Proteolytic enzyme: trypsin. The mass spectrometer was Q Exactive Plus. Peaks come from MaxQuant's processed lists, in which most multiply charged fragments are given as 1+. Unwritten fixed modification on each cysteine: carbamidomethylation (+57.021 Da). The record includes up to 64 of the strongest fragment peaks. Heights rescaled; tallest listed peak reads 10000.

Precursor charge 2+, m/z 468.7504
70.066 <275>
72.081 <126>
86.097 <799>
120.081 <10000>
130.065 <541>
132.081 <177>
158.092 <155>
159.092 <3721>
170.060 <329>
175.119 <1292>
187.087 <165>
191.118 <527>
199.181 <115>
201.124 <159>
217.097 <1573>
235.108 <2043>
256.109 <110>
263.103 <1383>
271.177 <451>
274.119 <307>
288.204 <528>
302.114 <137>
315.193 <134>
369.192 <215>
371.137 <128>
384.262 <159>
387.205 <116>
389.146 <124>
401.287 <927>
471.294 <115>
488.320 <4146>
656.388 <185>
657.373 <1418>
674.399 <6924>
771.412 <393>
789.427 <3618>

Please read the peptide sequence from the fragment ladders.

The precursor sits at m/z 468.7504 with charge 2+, so the neutral mass is 935.486 Da.

The y ladder begins at 19.018 (water plus a proton) and is read from the C-terminus:
y1 175.119: +156.101 = R
y2 288.204: +113.085 = L/I
y3 401.287: +113.083 = L/I
y4 488.320: +87.033 = S
y5 674.399: +186.079 = W
y6 789.427: +115.028 = D
From the last y ion to the whole peptide (MH+): 147.07 = F

Match: FDWSLLR, calculated mass 935.487 Da. The masses do not tell L from I, so that choice is not read from the ladders.

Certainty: near certain, 99%
Interpreted peaks:
imm. L/I	86.097
imm. F	120.081
y1-NH3	158.092
imm. W	159.092
y1	175.119
int. SL	201.124
a2	235.108
int. WS-H2O	256.109
b2	263.103
y2-NH3	271.177
int. WS	274.119
y2	288.204
int. DW	302.114
int. WSL-H2O	369.192
int. DWS-H2O	371.137
y3-NH3	384.262
int. WSL	387.205
int. DWS	389.146
y3	401.287
y4-NH3	471.294
y4	488.320
y5-H2O	656.388
y5-NH3	657.373
y5	674.399
y6-H2O	771.412
y6	789.427